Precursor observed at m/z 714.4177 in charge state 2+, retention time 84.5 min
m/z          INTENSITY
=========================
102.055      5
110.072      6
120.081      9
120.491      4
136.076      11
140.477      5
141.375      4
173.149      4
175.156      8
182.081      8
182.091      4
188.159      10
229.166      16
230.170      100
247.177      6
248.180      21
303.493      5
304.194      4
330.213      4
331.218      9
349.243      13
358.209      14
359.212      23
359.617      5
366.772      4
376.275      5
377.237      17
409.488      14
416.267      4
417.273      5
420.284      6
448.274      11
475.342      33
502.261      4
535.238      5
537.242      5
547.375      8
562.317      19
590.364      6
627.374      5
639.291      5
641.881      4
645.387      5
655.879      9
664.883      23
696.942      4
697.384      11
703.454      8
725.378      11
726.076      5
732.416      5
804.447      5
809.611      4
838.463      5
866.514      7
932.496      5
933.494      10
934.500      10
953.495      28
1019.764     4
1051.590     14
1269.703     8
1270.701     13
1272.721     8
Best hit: (tmt)-FANYIDK(tmt)V (confident)
PTMs: a TMT 6/10/11-plex tag on the N-terminus and a TMT 6/10/11-plex tag on K7; Chemical formula: C62[13C]8H108N12[15N]2O17; Mass error: -1.2 ppm; Share of listed intensity explained: 48%; Bonds covered: 7 of 7; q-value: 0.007; Protein match: Vimentin (VIM, P08670); Residues: 114-121; Protein's organism: Homo sapiens; Peptide ends: one end was not made by the enzyme
Matched peaks:
230.170: whole tag
475.342: y2
953.495: b6
562.317: b3
377.237: b1
1051.590: y7
349.243: a1
136.076: imm. Y
697.384: a4
725.378: b4
448.274: b2
655.879: b7^2+
120.081: imm. F
703.454: y4
866.514: y5
590.364: y3
420.284: a2
838.463: b5

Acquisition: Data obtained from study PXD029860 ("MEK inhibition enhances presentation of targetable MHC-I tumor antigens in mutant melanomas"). The sample comes from Homo sapiens. Recorded for this sample: strain: SK-MEL-2; material: melanoma cells. Digestion of the proteins employed trypsin. Measured on Orbitrap Exploris 480 (HCD).